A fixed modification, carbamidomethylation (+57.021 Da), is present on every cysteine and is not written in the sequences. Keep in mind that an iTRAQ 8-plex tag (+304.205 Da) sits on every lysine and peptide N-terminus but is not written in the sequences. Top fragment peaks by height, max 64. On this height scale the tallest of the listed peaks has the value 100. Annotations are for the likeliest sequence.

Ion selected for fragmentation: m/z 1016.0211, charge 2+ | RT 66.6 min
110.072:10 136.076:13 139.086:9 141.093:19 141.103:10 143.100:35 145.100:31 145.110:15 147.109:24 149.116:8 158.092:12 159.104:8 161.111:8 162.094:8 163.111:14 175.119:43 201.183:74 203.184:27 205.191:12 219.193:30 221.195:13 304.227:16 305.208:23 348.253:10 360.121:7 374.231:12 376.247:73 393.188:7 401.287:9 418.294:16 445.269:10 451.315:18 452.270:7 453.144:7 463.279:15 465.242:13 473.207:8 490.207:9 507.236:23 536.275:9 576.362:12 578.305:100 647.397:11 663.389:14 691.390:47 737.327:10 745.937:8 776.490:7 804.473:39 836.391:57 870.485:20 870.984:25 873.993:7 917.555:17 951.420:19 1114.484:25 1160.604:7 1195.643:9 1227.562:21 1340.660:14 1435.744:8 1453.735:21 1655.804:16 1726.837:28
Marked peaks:
y1: 175.119
y3: 393.188
y4: 507.236
y6: 737.327
y7: 836.391
y8: 951.420
y9: 1114.484
y10: 1227.562
y11: 1340.660
y12: 1453.735
y14: 1655.804
b1: 376.247
b2: 463.279
b3: 578.305
b4: 691.390
b5: 804.473
b6: 917.555
b8: 1195.643
y1-NH3: 158.092
y4-NH3: 490.207
y12-H2O: 1435.744
b2-H2O: 445.269
a1: 348.253
imm. Y: 136.076
Interpretation: ASDLLLYDVTENSMR - very high
Molecular formula: C80[13C]7H143N22[15N]O30S
Intensity explained: 49%
Bond coverage: 12 of 14
Protein: Collagen alpha-1(XIV) chain (COL14A1, Q05707)
Peptide ends: one end was not made by the enzyme
Residues the ladder does not order: T10-E11, S13-M14

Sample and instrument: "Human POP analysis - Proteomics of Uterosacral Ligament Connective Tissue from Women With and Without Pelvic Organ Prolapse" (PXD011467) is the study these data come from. Source species: Homo sapiens. Sample details: material: uterosacral ligament connective tissue. The digest was prepared with trypsin. Which instrument? Q Exactive.